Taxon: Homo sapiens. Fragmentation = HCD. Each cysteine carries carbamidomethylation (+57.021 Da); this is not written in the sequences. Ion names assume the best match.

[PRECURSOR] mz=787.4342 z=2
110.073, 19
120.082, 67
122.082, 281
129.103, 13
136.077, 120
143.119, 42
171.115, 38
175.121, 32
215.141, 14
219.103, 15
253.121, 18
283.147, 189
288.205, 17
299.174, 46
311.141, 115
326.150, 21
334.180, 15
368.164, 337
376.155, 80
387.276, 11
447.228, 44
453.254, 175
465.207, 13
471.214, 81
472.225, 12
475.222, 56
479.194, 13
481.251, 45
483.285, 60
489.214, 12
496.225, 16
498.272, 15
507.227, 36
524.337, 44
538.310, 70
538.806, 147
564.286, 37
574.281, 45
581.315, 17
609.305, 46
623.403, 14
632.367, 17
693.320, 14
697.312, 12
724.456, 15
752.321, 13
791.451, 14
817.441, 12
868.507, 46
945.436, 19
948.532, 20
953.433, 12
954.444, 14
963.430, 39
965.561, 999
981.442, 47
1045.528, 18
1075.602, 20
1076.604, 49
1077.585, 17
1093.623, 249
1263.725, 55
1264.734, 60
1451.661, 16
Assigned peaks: 175.121 [y1] | 288.205 [y2] | 387.276 [y3] | 524.337 [y4] | 623.403 [y5] | 724.456 [y6] | 868.507 [y8] | 965.561 [y9] | 483.285 [y9++] | 1093.623 [y10] | 1263.725 [y12] | 632.367 [y12++] | 311.141 [b2] | 368.164 [b3] | 481.251 [b4] | 609.305 [b5] | 948.532 [y9-NH3] | 1075.602 [y10-H2O] | 1076.604 [y10-NH3] | 538.310 [y10-H2O++] | 538.806 [y10-NH3++] | 283.147 [a2] | 453.254 [a4] | 581.315 [a5] | 143.119 [internal GI-CO] | 171.115 [internal GI] | 299.174 [internal GIQ] | 334.180 [internal YGI] | 110.073 [imm(H)] | 120.082 [imm(F)] | 136.077 [imm(Y)] | 1264.734 [y12 13C]
Peptide call: FYGIQPGSTVHVLR 0.99
Modifications: none | Elemental formula: C73H112N20O19 | From protein: Ubiquitin-like protein 7 (UBL7, Q96S82) | Position in protein: 78-91 | Neutral mass: 1572.854 Da | Order not shown by the fragments: F1-Y2, G7-S8